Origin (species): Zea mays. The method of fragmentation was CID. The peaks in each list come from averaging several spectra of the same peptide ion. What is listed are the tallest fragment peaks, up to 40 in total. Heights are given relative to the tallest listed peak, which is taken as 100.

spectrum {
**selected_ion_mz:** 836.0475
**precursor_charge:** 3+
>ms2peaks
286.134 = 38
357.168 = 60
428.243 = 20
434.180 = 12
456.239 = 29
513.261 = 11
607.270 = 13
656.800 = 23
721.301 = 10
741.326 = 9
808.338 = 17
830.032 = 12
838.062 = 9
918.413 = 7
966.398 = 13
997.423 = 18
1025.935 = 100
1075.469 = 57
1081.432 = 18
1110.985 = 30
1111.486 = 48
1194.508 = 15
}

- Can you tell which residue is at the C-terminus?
  Methionine (M)

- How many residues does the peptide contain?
  Residues: 23.

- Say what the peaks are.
  434.180,y3+
721.301,y5+
808.338,y6+
966.398,y8+
1081.432,y9+
1194.508,y10+
997.423,y17++
1025.935,y18++
1075.469,y19++
1110.985,y20++
286.134,b3+
357.168,b4+
456.239,b5+
513.261,b6+
607.270,b12++
656.800,b13++
428.243,a5+
830.032,prec-H2O+++
1111.486,y20++ iso1

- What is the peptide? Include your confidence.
  DGLAVGC(cam)AFNHAVLDGTSTWHFM
Conf.: near certain

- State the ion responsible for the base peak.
  It is y18++ at m/z 1025.935: the last 18 residues (GCAFNHAVLDGTSTWHFM), charge 2+.

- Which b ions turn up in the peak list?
  b3, b4, b5, b6, b12 and b13.

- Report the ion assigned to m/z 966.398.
  m/z 966.398 corresponds to y8+, i.e. the last 8 residues (GTSTWHFM), charge 1+.

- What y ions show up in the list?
  y3, y5, y6, y8, y9, y10, y17, y18, y19 and y20.